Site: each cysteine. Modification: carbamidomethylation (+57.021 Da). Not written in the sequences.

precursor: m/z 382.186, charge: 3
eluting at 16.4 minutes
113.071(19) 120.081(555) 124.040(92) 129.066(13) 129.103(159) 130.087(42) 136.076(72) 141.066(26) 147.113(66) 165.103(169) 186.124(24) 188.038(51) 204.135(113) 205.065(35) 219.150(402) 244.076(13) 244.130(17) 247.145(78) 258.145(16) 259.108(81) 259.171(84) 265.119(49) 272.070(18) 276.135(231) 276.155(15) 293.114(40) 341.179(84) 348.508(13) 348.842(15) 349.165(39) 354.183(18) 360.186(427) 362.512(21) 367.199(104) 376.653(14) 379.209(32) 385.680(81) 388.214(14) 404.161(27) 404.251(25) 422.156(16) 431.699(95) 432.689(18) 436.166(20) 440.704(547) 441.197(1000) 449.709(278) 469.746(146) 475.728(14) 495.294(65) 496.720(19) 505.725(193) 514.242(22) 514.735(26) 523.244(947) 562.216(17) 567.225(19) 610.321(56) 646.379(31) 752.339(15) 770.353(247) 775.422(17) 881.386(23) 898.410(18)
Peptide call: VFQCDKYGK 0.99
Molecular formula: C51H77N13O15S
Intensity explained: 73%
Bonds covered: 8 of 8
Fragment annotation: 120.081 immonium F; 129.103 y1-H2O; 130.087 y1-NH3; 136.076 immonium Y; 147.113 y1; 186.124 y2-H2O; 204.135 y2; 219.150 a2; 244.130 internal-DK; 247.145 b2; 276.135 internal-FQ; 349.165 y8³⁺; 367.199 y3; 385.680 y6²⁺; 404.161 internal-CDK; 436.166 internal-FQC; 440.704 y7-H2O²⁺; 441.197 y7-NH3²⁺; 449.709 y7²⁺; 495.294 y4; 514.242 y8-H2O²⁺; 514.735 y8-NH3²⁺; 523.244 y8²⁺; 567.225 internal-CDKY; 610.321 y5; 752.339 y6-H2O; 770.353 y6; 881.386 y7-NH3; 898.410 y7

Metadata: Fragmentation = HCD. These are synthetic peptides, not a digest.